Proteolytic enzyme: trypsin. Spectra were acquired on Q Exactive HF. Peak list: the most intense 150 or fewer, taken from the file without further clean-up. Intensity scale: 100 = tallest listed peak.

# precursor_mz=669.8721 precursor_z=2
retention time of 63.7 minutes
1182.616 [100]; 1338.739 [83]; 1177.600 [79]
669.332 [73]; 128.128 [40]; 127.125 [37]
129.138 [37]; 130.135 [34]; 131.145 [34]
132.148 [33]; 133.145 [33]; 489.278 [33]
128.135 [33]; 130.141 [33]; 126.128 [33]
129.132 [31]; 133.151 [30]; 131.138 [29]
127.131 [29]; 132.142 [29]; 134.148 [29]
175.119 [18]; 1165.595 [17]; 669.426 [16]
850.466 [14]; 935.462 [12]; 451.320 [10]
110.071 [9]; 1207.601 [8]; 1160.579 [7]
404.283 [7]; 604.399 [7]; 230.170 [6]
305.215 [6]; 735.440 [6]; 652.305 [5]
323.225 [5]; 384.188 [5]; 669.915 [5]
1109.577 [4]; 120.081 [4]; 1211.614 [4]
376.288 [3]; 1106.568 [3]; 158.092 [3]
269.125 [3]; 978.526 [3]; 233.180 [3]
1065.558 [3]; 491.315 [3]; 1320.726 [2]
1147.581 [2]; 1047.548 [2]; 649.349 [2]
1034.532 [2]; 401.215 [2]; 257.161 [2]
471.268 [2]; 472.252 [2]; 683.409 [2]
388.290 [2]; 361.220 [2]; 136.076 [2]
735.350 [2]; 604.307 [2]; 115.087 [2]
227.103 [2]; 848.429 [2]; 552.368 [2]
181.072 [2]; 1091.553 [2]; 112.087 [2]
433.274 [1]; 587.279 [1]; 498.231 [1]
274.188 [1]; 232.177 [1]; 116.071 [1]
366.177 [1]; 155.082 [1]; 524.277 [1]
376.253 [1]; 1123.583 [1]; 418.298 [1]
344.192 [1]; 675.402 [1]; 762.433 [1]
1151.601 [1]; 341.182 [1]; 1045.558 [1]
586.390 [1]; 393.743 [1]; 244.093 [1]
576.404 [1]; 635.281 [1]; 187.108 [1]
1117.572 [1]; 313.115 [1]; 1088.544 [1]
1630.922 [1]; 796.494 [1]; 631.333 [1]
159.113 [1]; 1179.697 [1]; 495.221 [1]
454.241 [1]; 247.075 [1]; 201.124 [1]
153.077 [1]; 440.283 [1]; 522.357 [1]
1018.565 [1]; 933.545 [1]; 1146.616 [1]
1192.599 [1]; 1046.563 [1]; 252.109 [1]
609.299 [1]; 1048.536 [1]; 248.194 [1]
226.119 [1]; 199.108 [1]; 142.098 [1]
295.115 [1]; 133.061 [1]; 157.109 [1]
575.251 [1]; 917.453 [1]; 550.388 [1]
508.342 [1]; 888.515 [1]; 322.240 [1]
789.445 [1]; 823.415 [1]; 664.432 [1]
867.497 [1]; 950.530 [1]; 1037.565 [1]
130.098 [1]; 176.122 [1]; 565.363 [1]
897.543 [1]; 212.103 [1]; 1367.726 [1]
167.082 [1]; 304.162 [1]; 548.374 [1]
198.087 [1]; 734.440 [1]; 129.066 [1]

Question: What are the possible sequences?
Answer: (tmtpro)-VSLMDQSVR (very high, 99%)

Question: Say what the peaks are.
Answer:
  112.09 imm R-NH3
  126.13 tag reporter
  127.13 tag reporter
  127.13 tag reporter
  128.13 tag reporter
  128.14 tag reporter
  129.13 tag reporter
  129.14 tag reporter
  130.14 tag reporter
  130.14 tag reporter
  131.14 tag reporter
  131.15 tag reporter
  132.14 tag reporter
  132.15 tag reporter
  133.15 tag reporter
  133.15 tag reporter
  134.15 tag reporter
  157.11 y1-H2O
  158.09 y1-NH3
  175.12 y1
  176.12 y1 M+1
  257.16 y2-NH3
  274.19 y2
  305.22 tag ion
  344.19 y3-NH3
  361.22 y3
  376.29 a1
  404.28 b1
  471.27 y4-H2O
  472.25 y4-NH3
  489.28 y4
  491.32 b2
  576.40 a3
  586.39 b3-H2O
  587.28 y5-NH3
  604.31 y5
  604.40 b3
  735.35 y6
  735.44 b4
  848.43 y7
  850.47 b5
  917.45 y8-H2O
  935.46 y8
  950.53 a6
  978.53 b6
  1037.57 a7
  1047.55 b7-H2O
  1048.54 b7-NH3
  1065.56 b7
  1146.62 b8-H2O
  1338.74 p

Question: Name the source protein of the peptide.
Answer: Striated muscle-specific serine/threonine-protein kinase (Speg, Q63638), residues 878 to 886.

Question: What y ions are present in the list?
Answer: y1, y2, y3, y4, y5, y6, y7 and y8.

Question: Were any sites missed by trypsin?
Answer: The peptide contains none.